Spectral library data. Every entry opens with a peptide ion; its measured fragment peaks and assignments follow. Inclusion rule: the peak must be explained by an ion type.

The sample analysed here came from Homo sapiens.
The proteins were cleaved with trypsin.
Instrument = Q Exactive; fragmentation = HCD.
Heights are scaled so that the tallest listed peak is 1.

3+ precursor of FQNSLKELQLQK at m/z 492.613
129.102=1.00 = y1-H2O
147.113=0.34 = y1
276.133=0.27 = b2
758.441=0.25 = y6
600.851=0.24 = y10(2+)
258.144=0.20 = y2-NH3
388.256=0.19 = y3
130.086=0.18 = y1-NH3
886.537=0.16 = y7
259.109=0.14 = b2-NH3
629.398=0.12 = y5
275.171=0.11 = y2
257.160=0.11 = y2-H2O
543.831=0.10 = y9(2+)
592.339=0.10 = y10-NH3(2+)
655.876=0.09 = y11-H2O(2+)
664.880=0.08 = y11(2+)
612.374=0.08 = y5-NH3
516.315=0.07 = y4
315.169=0.07 = internal NSL
499.284=0.07 = y4-NH3
371.190=0.04 = internal ELQ
370.209=0.04 = internal QLQ
353.182=0.04 = internal ELQ-H2O
435.260=0.04 = y7-NH3(2+)
Reliability: 99%

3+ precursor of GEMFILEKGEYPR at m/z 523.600
621.299=1.00 = y5
159.076=0.96 = a2
187.071=0.81 = b2
991.520=0.72 = y8
878.436=0.70 = y7
251.121=0.67 = internal MF-CO
279.116=0.64 = internal MF
749.394=0.63 = y6
496.264=0.58 = y8(2+)
552.806=0.53 = y9(2+)
233.165=0.50 = internal FI-CO
626.340=0.44 = y10(2+)
691.860=0.33 = y11(2+)
375.201=0.32 = y6(2+)
261.160=0.29 = internal FI
435.235=0.27 = y3
175.119=0.27 = y1
392.200=0.25 = internal MFI
199.180=0.21 = internal IL-CO
1104.607=0.19 = y9
430.717=0.18 = y7-H2O(2+)
272.172=0.18 = y2
227.175=0.16 = internal IL
215.139=0.15 = internal LE-CO
318.111=0.15 = b3
243.134=0.14 = internal LE
439.721=0.13 = y7(2+)
136.076=0.13 = immonium Y
564.278=0.11 = y4
255.146=0.10 = y2-NH3
860.425=0.07 = y7-H2O
374.243=0.06 = internal FIL
366.688=0.06 = y6-NH3(2+)
Reliability: 99%